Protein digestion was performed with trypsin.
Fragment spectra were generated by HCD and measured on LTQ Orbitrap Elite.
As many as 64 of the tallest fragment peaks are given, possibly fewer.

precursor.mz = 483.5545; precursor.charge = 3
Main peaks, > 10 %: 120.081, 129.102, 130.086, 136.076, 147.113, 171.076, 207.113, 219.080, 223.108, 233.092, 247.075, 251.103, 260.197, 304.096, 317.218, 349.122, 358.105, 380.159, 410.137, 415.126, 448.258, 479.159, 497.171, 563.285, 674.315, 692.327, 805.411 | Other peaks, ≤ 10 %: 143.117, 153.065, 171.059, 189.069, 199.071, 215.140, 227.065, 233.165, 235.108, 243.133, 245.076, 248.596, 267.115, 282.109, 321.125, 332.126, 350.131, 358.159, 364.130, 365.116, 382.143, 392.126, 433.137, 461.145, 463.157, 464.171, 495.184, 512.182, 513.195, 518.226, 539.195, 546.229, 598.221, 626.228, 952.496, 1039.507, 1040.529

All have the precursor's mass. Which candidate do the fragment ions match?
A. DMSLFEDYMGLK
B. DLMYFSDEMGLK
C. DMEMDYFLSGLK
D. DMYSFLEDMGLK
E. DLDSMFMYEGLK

D, peptide DMYSFLEDMGLK. Matching b and y ions: 5 for A, 5 for B, 4 for C, 11 for D and 3 for E.

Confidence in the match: high
Ions assigned:
147.113,y1
260.197,y2
317.218,y3
448.258,y4
563.285,y5
692.327,y6
805.411,y7
1039.507,y9
247.075,b2
410.137,b3
497.171,b4
129.102,y1-H2O
130.086,y1-NH3
674.315,y6-H2O
392.126,b3-H2O
479.159,b4-H2O
626.228,b5-H2O
219.080,a2
382.143,a3
189.069,int(MG)
207.113,int(SF-CO)
215.140,int(LE-CO)
223.108,int(YS-CO)
227.065,int(ED-H2O)
233.092,int(YS-H2O)
235.108,int(SF)
243.133,int(LE)
245.076,int(ED)
251.103,int(YS)
304.096,int(DMG)
358.159,int(LED)
433.137,int(EDMG)
120.081,imm. F
136.076,imm. Y